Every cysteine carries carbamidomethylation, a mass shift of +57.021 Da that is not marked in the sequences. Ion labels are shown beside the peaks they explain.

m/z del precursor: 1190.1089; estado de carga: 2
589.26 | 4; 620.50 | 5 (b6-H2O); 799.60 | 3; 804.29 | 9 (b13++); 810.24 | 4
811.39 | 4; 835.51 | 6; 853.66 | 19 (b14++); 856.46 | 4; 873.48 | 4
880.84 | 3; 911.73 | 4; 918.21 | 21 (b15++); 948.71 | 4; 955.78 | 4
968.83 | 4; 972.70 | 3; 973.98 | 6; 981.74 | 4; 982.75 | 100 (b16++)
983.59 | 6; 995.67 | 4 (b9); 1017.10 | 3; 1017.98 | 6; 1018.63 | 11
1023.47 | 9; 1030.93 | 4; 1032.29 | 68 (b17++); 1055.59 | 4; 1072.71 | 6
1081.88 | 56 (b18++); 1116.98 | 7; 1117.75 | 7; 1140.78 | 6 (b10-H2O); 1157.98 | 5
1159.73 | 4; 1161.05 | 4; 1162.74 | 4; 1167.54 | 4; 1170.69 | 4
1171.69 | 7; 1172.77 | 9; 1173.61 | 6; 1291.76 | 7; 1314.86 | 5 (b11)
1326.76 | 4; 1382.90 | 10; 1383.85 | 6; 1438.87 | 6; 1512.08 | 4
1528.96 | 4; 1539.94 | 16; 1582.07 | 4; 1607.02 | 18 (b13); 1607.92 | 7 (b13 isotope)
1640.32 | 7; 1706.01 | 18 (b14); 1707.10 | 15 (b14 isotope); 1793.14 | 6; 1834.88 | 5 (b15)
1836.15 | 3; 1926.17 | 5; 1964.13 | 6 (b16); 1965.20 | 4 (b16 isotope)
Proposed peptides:
#1 (+26.02)-LLANTVIEDYRYEVEEVVAQ, high
Monoisotopic mass: 2378.2006 Da | Bonds covered: 8 of 19 | Protein match: Phosphoribosylformylglycinamidine synthase subunit PurS (purS, P12049) | Neutral mass: 2378.203 Da | Order not fixed by the main ion series: L1-D9, Y10-R11, Y12-E13, A19-Q20

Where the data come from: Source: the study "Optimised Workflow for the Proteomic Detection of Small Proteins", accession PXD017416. Sample source (organism): Bacillus subtilis subsp. subtilis str. 168. Experimental condition: strain: 168 trp+; material: cells (intracellular proteins); extract: Lys-C digest; method: LTQ Orbitrap Elite, CID. Fragmentation by CID. Expect fragment mass errors of up to 0.5 m/z.